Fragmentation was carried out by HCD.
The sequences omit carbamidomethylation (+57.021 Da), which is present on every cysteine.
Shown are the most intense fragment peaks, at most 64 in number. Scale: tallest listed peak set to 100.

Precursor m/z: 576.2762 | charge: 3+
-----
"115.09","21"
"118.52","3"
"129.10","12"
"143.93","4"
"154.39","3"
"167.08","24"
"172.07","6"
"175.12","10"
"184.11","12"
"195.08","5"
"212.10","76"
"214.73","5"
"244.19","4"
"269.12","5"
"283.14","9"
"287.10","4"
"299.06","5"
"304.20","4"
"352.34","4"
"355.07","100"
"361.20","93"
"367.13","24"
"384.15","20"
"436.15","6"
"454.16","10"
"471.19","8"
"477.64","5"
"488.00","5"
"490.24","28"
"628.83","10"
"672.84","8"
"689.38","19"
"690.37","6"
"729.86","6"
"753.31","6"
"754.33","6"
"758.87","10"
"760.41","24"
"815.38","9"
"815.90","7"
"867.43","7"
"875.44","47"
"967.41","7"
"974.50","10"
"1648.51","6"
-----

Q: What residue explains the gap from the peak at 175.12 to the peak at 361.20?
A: Taking the difference yields 186.08, in agreement with tryptophan (W), residue mass 186.08.

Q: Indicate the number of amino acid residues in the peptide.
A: A total of 16 residues.

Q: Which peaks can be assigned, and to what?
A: y1 (175.12); y2 (361.20); y3 (490.24); y5 (689.38); y6 (760.41); y7 (875.44); y8 (974.50); y11^2 (628.83); y13^2 (729.86); y15^2 (815.38); b2 (212.10); b3 (269.12); b4 (384.15); b5 (471.19); b8 (753.31); b10 (967.41); b2-NH3 (195.08); b4-NH3 (367.13); b5-NH3 (454.16); a2 (184.11); int(NG) (172.07); int(PAN) (283.14); int(NGD) (287.10)

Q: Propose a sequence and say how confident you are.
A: PNGDSPANVDAAKEWR
Confidence in the match: 99%

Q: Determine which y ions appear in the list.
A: y1, y2, y3, y5, y6, y7, y8, y11, y13 and y15.

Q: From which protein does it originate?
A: Ubiquitin-conjugating enzyme E2 G1 (UBE2G1, P62253), residues 131 to 146.

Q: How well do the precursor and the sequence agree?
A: The calculated m/z comes out at 576.2763, for an error of -0.2 ppm.

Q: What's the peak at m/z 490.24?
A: The peak at m/z 490.24 is the ion y3, which here means the last 3 residues (EWR), charge 1+.